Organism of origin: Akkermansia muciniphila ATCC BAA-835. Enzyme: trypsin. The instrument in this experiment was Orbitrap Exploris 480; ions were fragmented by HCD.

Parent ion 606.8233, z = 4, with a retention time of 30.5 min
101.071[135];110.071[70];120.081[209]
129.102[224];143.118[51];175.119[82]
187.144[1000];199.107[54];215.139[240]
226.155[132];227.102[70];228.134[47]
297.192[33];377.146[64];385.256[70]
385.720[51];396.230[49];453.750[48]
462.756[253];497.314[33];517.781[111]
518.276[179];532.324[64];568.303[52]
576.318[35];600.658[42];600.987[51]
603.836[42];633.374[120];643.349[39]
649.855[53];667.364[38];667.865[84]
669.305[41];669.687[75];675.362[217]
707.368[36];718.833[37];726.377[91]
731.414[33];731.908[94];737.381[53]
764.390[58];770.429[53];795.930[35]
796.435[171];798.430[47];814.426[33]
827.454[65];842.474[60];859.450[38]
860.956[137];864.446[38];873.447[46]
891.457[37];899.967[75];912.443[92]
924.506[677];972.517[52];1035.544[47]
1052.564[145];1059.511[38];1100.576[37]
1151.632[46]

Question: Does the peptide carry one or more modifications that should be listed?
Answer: Modifications to report: none.

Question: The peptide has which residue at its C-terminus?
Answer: Arginine, i.e. R.

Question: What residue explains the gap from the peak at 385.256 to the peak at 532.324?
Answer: A gap of 147.068 fits phenylalanine (F), residue mass 147.068.

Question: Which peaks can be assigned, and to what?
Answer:
  175.119 y(1) +R
  385.256 y(3) +PL
  532.324 y(4) +F
  633.374 y(5) +T
  770.429 y(6) +H
  385.720 y(6)^2
  827.454 y(7) +G
  924.506 y(8) +P
  462.756 y(8)^2
  1052.564 y(9) +Q
  1151.632 y(10) +V
  576.318 y(10)^2
  649.855 y(11)^2 +F
  707.368 y(12)^2 +D
  764.390 y(13)^2 +N
  864.446 y(15)^2 +TV
  899.967 y(16)^2 +A
  675.362 y(18)^3 +PK
  737.381 y(20)^3 +AD
  215.139 b(2) +TL
  798.430 b(8)
  453.750 y(8)-H2O^2
  1035.544 y(9)-NH3
  517.781 y(9)-H2O^2
  518.276 y(9)-NH3^2
  891.457 y(16)-NH3^2
  187.144 a(2)
  226.155 internal PK
  228.134 internal VQ
  297.192 internal PKA
  377.146 internal NDF
  101.071 imm. Q
  110.071 imm. H
  120.081 imm. F

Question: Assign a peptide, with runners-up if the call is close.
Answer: TLADPKATVNDFVQPGHTFPLR - almost certain, 99%

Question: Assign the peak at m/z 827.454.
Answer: Ion y(7) is the peak at m/z 827.454: the last 7 residues (GHTFPLR), charge 1+.

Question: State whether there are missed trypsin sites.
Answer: 1 (after K6).

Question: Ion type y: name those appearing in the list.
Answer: y1, y3, y4, y5, y6, y7, y8, y9, y10, y11, y12, y13, y15, y16, y18 and y20.